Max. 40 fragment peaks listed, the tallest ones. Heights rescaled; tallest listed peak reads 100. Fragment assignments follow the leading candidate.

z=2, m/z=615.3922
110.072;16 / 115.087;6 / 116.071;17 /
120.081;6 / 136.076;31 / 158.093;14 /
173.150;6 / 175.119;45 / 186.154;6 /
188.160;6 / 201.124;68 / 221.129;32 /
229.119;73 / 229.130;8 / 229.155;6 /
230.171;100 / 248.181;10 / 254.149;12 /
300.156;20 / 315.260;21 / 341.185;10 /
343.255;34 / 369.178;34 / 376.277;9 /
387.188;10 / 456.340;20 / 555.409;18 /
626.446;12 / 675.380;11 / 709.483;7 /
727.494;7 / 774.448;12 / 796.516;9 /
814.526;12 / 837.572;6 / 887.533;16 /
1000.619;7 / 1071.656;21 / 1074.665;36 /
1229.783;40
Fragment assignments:
m/z 158.09: y1-NH3
m/z 175.12: y1
m/z 229.13: y2-NH3
m/z 230.17: cleaved tag
m/z 315.26: a1
m/z 343.26: b1
m/z 456.34: b2
m/z 555.41: b3
m/z 626.45: b4
m/z 675.38: y7
m/z 709.48: b5-H2O
m/z 727.49: b5
m/z 774.45: y8
m/z 796.52: b6-H2O
m/z 814.53: b6
m/z 887.53: y9
m/z 1229.78: parent
Putative peptide: [TMT6plex]-LLVATSVAAR
Reliability: 99%
Chemical formula: C52[13C]4H101N14[15N]O15
From protein: Probable ATP-dependent RNA helicase DDX46 (DDX46, Q7L014)
Protein positions: 672-681
Organism: Homo sapiens
Neutral mass: 1228.770 Da

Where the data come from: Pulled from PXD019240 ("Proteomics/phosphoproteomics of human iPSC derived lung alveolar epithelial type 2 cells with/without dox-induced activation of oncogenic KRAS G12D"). Biological source: Homo sapiens. Conditions of this sample: strain: iPSC line with NKX2-1 GFP and SFTPC tdTomato reporters; material: iPSC-derived alveolar epithelial type 2 cells; genotype: doxycycline-inducible KRAS G12D in AAVS1; extract: whole proteome; tmt mix: doxycycline vs vehicle. Peptides were generated by digestion with trypsin. The measurements were made on Q Exactive HF-X. Fragment m/z values are singly charged equivalents where a charge could be assigned, and as recorded otherwise.